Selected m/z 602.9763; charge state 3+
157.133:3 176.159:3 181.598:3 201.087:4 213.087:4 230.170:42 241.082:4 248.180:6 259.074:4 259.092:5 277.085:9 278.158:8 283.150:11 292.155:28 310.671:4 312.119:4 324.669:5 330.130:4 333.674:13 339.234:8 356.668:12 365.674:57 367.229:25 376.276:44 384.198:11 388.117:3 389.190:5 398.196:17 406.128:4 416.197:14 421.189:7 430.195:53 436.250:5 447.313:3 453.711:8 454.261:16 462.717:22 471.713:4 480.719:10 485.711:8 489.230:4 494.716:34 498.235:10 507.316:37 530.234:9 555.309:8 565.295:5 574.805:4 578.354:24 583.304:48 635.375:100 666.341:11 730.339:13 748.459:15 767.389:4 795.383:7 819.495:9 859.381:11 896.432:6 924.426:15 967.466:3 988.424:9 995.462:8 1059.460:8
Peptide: [TMT6plex]-HSEM[Oxidation]EEAIGAMK[TMT6plex]
Reliability: secure, 99%
Could also be: -
Mods: a TMT 6/10/11-plex tag on the N-terminus, oxidation on M4 and a TMT 6/10/11-plex tag on K12; Formula: C70[13C]8H129N17[15N]2O25S2; Calculated monoisotopic mass: 1805.9058 Da; Precursor error: +0.7 ppm; Share of listed intensity explained: 81%
Explained peaks: 635.375 is y4 | 365.674 is b4^2+ | 430.195 is b5^2+ | 583.304 is b3 | 376.276 is y1 | 230.170 is tag ion | 507.316 is y2 | 494.716 is b6^2+ | 292.155 is b3^2+ | 367.229 is b1 | 578.354 is y3 | 454.261 is b2 | 924.426 is b6-CH4SO | 748.459 is y5 | 730.339 is b4 | 356.668 is b4-H2O^2+ | 666.341 is b4-CH4SO | 859.381 is b5 | 283.150 is b3-H2O^2+ | 988.424 is b6 | 530.234 is b7^2+ | 819.495 is y6 | 277.085 is internal EM[Oxidation] | 1059.460 is b7 | 485.711 is b6-H2O^2+ | 339.234 is a1 | 995.462 is b7-CH4SO | 555.309 is a3 | 421.189 is b5-H2O^2+ | 795.383 is b5-CH4SO | 565.295 is b3-H2O | 436.250 is b2-H2O | 259.092 is internal EE | 406.128 is internal EM[Oxidation]E | 241.082 is internal EE-H2O | 330.130 is internal EEA | 201.087 is internal EA | 259.074 is internal EM[Oxidation]-H2O | 312.119 is internal EEA-H2O | 388.117 is internal EM[Oxidation]E-H2O

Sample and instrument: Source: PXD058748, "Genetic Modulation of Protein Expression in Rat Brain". Origin (species): Rattus norvegicus. Peptides were generated by digestion with trypsin. Setup: Orbitrap Fusion, HCD.